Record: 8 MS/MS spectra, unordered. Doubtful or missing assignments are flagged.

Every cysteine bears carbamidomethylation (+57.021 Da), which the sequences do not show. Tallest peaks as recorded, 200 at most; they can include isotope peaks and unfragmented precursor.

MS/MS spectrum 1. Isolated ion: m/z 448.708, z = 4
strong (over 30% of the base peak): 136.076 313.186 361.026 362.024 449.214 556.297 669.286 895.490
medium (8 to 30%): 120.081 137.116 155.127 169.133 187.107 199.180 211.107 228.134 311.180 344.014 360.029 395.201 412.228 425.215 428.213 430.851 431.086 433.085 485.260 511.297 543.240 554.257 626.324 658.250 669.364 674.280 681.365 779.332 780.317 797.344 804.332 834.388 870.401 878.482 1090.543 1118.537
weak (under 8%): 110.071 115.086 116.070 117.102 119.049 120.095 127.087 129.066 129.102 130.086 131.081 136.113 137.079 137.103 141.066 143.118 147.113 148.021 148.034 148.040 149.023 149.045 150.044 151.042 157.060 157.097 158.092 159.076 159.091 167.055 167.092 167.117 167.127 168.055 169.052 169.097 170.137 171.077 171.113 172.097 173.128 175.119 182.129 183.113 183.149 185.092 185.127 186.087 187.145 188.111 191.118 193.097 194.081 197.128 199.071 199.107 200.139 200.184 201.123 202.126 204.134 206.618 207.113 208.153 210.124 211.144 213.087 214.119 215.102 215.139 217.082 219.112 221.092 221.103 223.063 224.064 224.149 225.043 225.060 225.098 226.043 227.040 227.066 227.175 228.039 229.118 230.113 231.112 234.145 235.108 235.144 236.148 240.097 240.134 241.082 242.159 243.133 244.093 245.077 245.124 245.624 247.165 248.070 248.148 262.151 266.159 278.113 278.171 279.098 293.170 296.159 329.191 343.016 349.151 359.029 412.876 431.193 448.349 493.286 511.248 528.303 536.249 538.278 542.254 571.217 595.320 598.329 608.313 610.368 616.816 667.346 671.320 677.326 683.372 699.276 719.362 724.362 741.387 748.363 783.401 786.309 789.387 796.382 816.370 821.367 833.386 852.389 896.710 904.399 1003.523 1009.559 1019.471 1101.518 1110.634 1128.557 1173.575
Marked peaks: y1 +R(+10.01) 185.127, y2 +Q 313.186, y2^2+ 157.097, y3 +D 428.213, y4 +D 543.240, y5 +M 674.280, y7 +PV 870.401, b2 +SC 248.070, b5 +R(+10.01)ED 658.250, b6 +Q 786.309, b8 +K(+8.01)P 1019.471, b9 +V 1118.537, y1-18 167.117, y2-17 296.159, y7-18 852.389, b7-18 904.399, b9-17 1101.518, a9 1090.543
Candidate: SCR(+10.01)EDQK(+8.01)PVMDDQR(+10.01) (90%)
PTMs: a heavy SILAC label on R3, a heavy SILAC label on K7 and a heavy SILAC label on R14 | Calculated monoisotopic mass: 1790.8034 Da | Matched intensity: 11% | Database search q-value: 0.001

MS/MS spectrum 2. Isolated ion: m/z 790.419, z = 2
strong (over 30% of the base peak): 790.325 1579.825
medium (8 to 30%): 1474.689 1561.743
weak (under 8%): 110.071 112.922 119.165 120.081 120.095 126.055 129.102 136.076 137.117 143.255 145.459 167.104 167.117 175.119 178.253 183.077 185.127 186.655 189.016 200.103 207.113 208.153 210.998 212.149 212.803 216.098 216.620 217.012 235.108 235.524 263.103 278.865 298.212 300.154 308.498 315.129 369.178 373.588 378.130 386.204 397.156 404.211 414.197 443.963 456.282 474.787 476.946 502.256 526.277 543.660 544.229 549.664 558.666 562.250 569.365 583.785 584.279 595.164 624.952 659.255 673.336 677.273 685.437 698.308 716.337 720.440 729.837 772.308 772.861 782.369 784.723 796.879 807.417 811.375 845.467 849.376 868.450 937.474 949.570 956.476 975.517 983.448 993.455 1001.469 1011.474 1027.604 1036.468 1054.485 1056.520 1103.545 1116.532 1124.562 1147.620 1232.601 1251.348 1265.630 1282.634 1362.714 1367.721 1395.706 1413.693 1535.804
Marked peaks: y1 +R(+10.01) 185.127, y2 +L 298.212, y4 +GT 456.282, y5 +L 569.365, y8 +R(+10.01)VD 949.570, b2 +AQ 200.103, b9 1011.474, b10 +L 1124.562, b12 +GT 1282.634, b13 +L 1395.706, y1-18 167.117, y10-18 1147.620, y12-18 1362.714, b2-17 183.077, b9-18 993.455, a13 1367.721, parent 1579.825
Candidate: AQSQTDR(+10.01)VDLGTLR(+10.01) (60%)

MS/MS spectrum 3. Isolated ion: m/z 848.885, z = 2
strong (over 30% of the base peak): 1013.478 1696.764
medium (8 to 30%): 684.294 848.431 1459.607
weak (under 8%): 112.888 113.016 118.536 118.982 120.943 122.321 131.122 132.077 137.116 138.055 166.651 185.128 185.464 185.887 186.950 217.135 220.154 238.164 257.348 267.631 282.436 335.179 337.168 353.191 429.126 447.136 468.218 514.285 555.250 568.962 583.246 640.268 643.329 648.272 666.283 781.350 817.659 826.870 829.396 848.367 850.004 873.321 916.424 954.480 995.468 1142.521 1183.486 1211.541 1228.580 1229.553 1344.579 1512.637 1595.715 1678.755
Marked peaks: y1 +R(+10.01) 185.128, y4 +TVE 514.285, y5 +E 643.329, y7 +GE 829.396, y8 +S 916.424, y9 +P 1013.478, y10 +E 1142.521, y11 +S 1229.553, y12 +D 1344.579, y13 +D 1459.607, y14 +K(+8.01) 1595.715, b2 +TK(+8.01) 238.164, b3 +D 353.191, b4 +D 468.218, b5 +S 555.250, b6 +E 684.294, b7 +P 781.350, b11 1183.486, b14 +TVE 1512.637, y9-18 995.468, y11-18 1211.541, b2-18 220.154, b3-18 335.179, b6-18 666.283, b11-18^2+ 583.246, parent 1696.764, internal DDSE 447.136
Candidate: TK(+8.01)DDSEPSGEETVER(+10.01) (99%)
PTMs: a heavy SILAC label on K2 and a heavy SILAC label on R15 | Calculated monoisotopic mass: 1695.7554 Da | Matched intensity: 87% | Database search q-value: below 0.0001

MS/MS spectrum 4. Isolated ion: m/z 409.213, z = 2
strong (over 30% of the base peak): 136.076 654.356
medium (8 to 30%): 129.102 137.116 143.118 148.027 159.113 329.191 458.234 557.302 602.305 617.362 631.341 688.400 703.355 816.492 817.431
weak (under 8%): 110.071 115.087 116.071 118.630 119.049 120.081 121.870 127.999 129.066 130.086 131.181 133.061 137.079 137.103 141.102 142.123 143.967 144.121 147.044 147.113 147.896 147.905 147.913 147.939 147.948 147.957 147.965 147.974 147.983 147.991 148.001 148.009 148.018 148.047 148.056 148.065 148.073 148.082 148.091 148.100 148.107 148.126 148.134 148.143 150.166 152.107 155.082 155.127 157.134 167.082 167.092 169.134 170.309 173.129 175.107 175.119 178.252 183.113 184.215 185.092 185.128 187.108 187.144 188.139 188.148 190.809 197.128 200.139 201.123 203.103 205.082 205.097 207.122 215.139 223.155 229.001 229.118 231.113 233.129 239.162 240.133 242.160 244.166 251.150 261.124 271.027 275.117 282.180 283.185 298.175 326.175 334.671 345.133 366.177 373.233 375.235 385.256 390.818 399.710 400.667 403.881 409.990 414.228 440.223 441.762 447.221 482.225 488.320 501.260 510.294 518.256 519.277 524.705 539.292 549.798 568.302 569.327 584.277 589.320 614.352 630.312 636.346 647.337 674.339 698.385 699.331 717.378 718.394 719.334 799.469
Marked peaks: y1 +K(+8.01) 155.127, y2 +S 242.160, y3 +S 329.191, y4 +E 458.234, y5 +V 557.302, y6 +P 654.356, b2 +YP 261.124, y1-18 137.116, y4-18 440.223, y5-18 539.292, y6-18 636.346, a2 233.129, Imm-Y 136.076, Imm-Y isotope 137.079
Candidate: YPVESSK(+8.01) (99%)
PTMs: a heavy SILAC label on K7 | Calculated monoisotopic mass: 816.4109 Da | Matched intensity: 35% | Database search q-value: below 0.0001

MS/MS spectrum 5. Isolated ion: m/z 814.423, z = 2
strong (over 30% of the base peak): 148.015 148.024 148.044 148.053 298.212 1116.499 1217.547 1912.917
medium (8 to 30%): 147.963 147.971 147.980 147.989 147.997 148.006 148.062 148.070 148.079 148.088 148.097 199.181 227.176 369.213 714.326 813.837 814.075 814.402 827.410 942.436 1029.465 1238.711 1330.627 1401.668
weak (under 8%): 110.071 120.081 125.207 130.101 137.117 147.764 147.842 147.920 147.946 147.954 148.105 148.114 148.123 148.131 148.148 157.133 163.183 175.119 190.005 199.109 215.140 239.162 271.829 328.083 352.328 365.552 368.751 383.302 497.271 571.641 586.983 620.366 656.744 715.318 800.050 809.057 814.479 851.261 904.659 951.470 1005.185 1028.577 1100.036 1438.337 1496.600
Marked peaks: y3 +PSR(+10.01) 369.213, y4 +Q 497.271, y6 +GC 714.326, y7 +L 827.410, y8 +D 942.436, y9 +S 1029.465, y10 +S 1116.499, y11 +T 1217.547, y12 +L 1330.627, y13 +A 1401.668, b2 +LL 227.176, b3 +A 298.212, a2 199.181, internal LT 215.140
Candidate: LLALTSSDLGCQPSR(+10.01) (99%)
PTMs: a heavy SILAC label on R15 | Calculated monoisotopic mass: 1626.8275 Da | Matched intensity: 39% | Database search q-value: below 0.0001

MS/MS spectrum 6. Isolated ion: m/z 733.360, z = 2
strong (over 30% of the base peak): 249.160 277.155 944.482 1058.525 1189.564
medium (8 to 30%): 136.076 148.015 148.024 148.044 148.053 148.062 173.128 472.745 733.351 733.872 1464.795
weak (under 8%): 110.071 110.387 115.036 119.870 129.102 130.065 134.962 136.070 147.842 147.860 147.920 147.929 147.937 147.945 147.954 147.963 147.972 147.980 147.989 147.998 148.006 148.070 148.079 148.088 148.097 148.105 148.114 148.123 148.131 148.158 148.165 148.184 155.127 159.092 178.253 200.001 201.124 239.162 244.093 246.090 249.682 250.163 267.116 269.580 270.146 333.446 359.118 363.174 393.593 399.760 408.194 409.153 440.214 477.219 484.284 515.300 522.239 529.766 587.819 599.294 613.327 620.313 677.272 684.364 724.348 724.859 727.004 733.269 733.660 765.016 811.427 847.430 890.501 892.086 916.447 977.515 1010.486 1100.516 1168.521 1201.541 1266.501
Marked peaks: y1 +K(+8.01) 155.127, y4 +SEL 484.284, y5 +E 613.327, y6 +A 684.364, y7 +Y 847.430, y8 +P 944.482, y8^2+ 472.745, y9 +N 1058.525, y9^2+ 529.766, y10 +M 1189.564, b2 +LY 277.155, b3 +M 408.194, b4 +N 522.239, a2 249.160, parent-18^2+ 724.348, internal MN 246.090, internal YMN 409.153, Imm-Y 136.076, a2 isotope 250.163
Candidate: LYMNPYAESELK(+8.01) (99%)
PTMs: a heavy SILAC label on K12 | Calculated monoisotopic mass: 1464.7050 Da | Matched intensity: 50% | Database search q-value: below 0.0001

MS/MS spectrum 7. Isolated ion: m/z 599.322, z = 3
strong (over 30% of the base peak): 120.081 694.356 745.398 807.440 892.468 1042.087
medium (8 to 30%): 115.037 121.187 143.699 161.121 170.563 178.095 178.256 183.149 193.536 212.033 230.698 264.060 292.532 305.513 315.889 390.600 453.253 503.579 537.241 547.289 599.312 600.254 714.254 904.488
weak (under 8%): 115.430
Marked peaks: y5 547.289, y6 +F 694.356, y7 +L 807.440, y8 +P 904.488, b7 745.398, b8 +F 892.468, Imm-F 120.081
Candidate: K(+8.01)PDDLPAFPLFSAFGR(+10.01) (90%)
PTMs: a heavy SILAC label on K1 and a heavy SILAC label on R16 | Calculated monoisotopic mass: 1794.9424 Da | Matched intensity: 52% | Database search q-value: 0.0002

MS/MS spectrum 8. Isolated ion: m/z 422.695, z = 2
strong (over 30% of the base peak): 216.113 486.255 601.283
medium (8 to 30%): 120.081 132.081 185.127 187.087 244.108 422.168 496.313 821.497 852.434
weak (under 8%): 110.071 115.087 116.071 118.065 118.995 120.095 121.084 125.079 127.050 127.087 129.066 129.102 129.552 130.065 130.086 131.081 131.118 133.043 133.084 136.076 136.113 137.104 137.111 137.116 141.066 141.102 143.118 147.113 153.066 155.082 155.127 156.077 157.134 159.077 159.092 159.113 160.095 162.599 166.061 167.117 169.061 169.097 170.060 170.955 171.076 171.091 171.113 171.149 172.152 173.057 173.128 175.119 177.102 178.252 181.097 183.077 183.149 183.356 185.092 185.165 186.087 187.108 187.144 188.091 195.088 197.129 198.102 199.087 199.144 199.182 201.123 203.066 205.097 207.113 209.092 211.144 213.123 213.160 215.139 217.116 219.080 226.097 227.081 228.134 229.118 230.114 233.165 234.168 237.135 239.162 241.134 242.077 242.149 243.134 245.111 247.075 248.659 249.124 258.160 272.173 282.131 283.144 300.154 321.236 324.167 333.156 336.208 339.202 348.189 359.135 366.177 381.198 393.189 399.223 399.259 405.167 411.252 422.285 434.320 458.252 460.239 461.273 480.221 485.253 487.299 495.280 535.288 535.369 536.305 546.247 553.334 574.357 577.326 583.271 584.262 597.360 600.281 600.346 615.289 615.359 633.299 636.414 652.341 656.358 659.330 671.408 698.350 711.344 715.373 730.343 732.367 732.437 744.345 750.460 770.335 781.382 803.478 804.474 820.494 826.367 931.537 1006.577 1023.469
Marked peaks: y1 +R(+10.01) 185.127, y2 +D 300.154, y3 +V 399.223, y4 +S 486.255, y5 +D 601.283, b2 +GW 244.108, b3 +D 359.135, y1-18 167.117, y5-18 583.271, y5-17 584.262, y6-17 770.335, b2-18 226.097, a2 216.113, internal SV-28 159.113, internal SV-18 169.097, internal SV 187.108, internal DS 203.066, Imm-W 159.092, Imm-W isotope 160.095, a2 isotope 217.116, b2 isotope 245.111
Candidate: GWDSVDR(+10.01) (98%)
PTMs: a heavy SILAC label on R7 | Calculated monoisotopic mass: 843.3750 Da | Matched intensity: 41% | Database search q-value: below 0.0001

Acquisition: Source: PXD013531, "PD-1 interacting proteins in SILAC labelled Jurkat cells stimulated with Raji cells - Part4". Sample source (organism): Homo sapiens. Proteins were cut into peptides with trypsin. Run on Orbitrap Fusion Lumos. Fragments with a clear isotope pattern were recalculated as singly charged ions.